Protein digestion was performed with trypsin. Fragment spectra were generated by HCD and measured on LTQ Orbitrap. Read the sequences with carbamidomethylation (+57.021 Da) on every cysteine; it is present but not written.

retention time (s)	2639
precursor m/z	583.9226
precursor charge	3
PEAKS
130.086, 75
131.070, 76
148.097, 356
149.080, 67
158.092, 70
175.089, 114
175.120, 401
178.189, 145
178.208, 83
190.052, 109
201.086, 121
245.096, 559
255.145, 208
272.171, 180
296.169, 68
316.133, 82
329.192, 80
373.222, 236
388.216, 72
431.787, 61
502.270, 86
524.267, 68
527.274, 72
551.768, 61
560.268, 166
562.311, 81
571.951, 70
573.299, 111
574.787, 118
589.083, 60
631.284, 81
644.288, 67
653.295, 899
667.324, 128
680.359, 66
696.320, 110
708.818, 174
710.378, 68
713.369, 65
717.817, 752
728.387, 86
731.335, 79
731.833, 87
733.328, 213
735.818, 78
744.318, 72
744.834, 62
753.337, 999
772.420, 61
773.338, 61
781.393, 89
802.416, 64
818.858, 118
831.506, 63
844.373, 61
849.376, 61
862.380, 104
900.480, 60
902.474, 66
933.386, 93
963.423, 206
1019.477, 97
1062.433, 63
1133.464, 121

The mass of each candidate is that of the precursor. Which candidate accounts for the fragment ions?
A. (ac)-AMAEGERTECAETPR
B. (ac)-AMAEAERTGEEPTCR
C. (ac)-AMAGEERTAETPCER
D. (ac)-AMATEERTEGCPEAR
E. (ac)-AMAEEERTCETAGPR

A, which is (ac)-AMAEGERTECAETPR.

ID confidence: 0.99
Peak annotations: y1 (175.120); y2 (272.171); y3 (373.222); y4 (502.270); y5 (573.299); y6 (733.328); y7 (862.380); y8 (963.423); y9(2+) (560.268); y11(2+) (653.295); y12(2+) (717.817); y13(2+) (753.337); y14(2+) (818.858); b2 (245.096); b3 (316.133); y1-17 (158.092); y2-17 (255.145); y7-18 (844.373); y11-18(2+) (644.288); y12-18(2+) (708.818); y13-17(2+) (744.834); int AE (201.086)